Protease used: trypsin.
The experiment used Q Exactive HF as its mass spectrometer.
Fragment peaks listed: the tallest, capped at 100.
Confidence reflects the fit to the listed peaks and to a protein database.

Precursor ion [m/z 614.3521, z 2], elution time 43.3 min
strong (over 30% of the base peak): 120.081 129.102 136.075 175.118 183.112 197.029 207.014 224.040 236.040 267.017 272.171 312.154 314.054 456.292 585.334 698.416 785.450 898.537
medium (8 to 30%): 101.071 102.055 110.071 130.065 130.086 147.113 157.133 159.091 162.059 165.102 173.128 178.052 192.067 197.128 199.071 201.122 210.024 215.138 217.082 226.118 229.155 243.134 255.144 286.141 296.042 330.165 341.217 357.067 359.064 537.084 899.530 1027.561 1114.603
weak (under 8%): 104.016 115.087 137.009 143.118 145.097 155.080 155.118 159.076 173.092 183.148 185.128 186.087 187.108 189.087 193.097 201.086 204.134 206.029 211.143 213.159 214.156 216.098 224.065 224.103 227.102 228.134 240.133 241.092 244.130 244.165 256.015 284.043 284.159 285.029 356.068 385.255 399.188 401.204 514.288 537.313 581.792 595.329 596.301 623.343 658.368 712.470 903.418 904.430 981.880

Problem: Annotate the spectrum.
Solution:
102.055	immonium E
173.128	a2+
175.118	y1+
183.112	b2-H2O+
201.122	b2+
255.144	y2-NH3+
272.171	y2+
312.154	b3-H2O+
330.165	b3+
385.255	y3+
401.204	SLEA internal
456.292	y4+
514.288	y9++
585.334	y5+
698.416	y6+
785.450	y7+
898.537	y8+
1114.603	y10+

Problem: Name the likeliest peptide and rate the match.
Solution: {"LSEISLEALPR": "near certain"}

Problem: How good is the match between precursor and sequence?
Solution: The theoretical m/z is 614.3508, which gives an error of +2.1 ppm.

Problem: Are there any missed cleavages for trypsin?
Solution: Zero.

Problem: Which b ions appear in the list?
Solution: b2 and b3.